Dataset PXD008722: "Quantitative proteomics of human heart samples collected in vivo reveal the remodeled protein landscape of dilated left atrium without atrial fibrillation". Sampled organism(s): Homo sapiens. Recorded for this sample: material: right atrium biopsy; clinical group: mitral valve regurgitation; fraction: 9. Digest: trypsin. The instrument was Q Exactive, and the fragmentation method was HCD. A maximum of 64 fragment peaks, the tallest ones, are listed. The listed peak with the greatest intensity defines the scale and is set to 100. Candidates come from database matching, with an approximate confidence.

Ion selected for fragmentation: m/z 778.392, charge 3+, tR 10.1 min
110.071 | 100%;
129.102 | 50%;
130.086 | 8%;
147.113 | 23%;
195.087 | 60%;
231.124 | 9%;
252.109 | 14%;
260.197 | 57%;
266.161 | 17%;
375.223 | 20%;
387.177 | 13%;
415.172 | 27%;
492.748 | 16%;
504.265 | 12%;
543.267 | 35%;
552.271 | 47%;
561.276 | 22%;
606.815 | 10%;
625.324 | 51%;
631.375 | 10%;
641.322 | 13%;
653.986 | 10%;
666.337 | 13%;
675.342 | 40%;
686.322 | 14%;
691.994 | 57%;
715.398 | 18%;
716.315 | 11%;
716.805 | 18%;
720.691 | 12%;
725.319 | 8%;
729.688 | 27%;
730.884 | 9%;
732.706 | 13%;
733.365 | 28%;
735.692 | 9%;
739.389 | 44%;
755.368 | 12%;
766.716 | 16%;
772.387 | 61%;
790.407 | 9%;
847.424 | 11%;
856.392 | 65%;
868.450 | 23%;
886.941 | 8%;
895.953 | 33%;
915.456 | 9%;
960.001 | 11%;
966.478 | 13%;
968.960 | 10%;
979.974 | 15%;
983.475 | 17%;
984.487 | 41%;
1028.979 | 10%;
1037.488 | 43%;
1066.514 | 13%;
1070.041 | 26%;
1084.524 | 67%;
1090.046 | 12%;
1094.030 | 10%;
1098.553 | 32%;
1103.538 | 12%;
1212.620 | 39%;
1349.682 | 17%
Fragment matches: immonium H (110.071), y1-18 (129.102), y1-17 (130.086), y1 (147.113), b2 (195.087), b3 (252.109), y2 (260.197), int(KH) (266.161), y3 (375.223), a4 (387.177), b4 (415.172), b9(2+) (492.748), y4 (504.265), b5 (543.267), b10-18(2+) (552.271), b10(2+) (561.276), y10(2+) (606.815), b11(2+) (625.324), y5 (641.322), y11-18(2+) (666.337), y11(2+) (675.342), y12-17(2+) (730.884), y19(3+) (732.706), b13(2+) (733.365), y12(2+) (739.389), y6 (755.368), prec-18(3+) (772.387), y14(2+) (847.424), b8 (856.392), y7 (868.450), y15-18(2+) (886.941), y15(2+) (895.953), b16(2+) (915.456), y16(2+) (960.001), b9-18 (966.478), b17(2+) (979.974), y8 (983.475), b9 (984.487), b18-17(2+) (1028.979), b18(2+) (1037.488), y9-18 (1066.514), y18(2+) (1070.041), y9 (1084.524), y19-17(2+) (1090.046), b19(2+) (1094.030), y19(2+) (1098.553), b10-18 (1103.538), y10 (1212.620), y11 (1349.682)
Possible sequences:
1) HGGYKPTDKHKTDLNHEN(deam)LK (prob. 99%)
PTMs: deamidation on N18; Backbone bonds with an ion: 18 of 19; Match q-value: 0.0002